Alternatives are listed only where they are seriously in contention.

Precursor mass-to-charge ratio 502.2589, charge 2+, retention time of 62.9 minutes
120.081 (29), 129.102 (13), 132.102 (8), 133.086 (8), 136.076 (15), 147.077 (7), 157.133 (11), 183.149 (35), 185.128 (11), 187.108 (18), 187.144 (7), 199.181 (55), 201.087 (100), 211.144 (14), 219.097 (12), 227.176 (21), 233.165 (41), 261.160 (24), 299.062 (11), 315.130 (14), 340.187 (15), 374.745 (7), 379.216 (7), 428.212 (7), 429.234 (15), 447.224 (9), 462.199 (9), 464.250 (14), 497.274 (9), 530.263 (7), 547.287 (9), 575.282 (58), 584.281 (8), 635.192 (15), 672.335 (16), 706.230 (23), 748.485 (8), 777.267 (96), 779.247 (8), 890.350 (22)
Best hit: FLADQPIEA, probability 99%
Modifications: none; Elemental formula: C46H70N10O15; Matched intensity: 43%; Bond coverage: 5 of 8; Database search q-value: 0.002; Stretches of unproven order: F1-L2, A3-D4, E8-A9
Fragment matches: y2 at 219.10; y4 at 429.23; b2 at 261.16; b4 at 447.22; b5 at 575.28; b6 at 672.34; y2-H2O at 201.09; a2 at 233.17; a5 at 547.29; internal ADQ at 315.13; internal PIE at 340.19; internal LADQ at 428.21; imm F at 120.08

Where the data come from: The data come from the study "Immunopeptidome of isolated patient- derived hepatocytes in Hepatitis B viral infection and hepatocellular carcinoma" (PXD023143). Sample origin: Homo sapiens. Recorded for this sample: extract: HLA-I bound peptides (immunoprecipitation). Enzyme: none (no digestion step). Acquired on Orbitrap Fusion Lumos with HCD.